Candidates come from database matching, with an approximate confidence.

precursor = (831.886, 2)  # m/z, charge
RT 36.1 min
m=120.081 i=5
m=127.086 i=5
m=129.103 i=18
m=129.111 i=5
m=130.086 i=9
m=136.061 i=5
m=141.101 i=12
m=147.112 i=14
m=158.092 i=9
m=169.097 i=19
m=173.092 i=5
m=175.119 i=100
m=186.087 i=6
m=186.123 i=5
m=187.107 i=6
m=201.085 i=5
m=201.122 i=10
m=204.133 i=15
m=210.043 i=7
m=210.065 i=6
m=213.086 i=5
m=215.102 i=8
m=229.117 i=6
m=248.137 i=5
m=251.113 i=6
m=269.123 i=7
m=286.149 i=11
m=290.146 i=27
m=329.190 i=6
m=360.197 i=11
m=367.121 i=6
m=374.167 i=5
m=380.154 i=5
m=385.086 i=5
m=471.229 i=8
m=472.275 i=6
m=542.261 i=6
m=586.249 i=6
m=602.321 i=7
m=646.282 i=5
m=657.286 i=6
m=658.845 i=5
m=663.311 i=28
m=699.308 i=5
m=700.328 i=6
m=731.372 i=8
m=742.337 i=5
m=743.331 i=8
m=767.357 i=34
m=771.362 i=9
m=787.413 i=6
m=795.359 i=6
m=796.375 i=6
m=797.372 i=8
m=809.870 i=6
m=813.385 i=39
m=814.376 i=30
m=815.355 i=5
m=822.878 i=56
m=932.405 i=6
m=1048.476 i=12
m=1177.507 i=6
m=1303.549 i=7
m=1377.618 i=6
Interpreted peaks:
m/z 175.119: y_1
m/z 360.197: y_3
m/z 602.321: y_5
m/z 731.372: y_6
m/z 1048.476: y_9
m/z 1177.507: y_10
m/z 1377.618: y_12
m/z 767.357: y_13^2
m/z 286.149: b_2
m/z 932.405: b_8
m/z 1303.549: b_11
m/z 158.092: y_1-17
m/z 471.229: y_4-18
m/z 269.123: b_2-17
m/z 822.878: parent-18^2
m/z 129.111: Imm-R
Peptide: EREAESTEELENAR
Conf.: firm
Other candidates: none found
Elemental formula: C65H107N21O30
Intensity explained: 40%
Protein match: Structural maintenance of chromosomes protein 1 (him-1, O01789)
Taxon: Caenorhabditis elegans
Measured neutral mass: 1661.757 Da
Order not fixed by the main ion series: E3-A4, S6-E8, L10-E11, N12-A13

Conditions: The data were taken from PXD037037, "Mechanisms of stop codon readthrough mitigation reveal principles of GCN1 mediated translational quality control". The study covers Caenorhabditis elegans and Homo sapiens. Enzyme: trypsin. Setup: Q Exactive HF, HCD.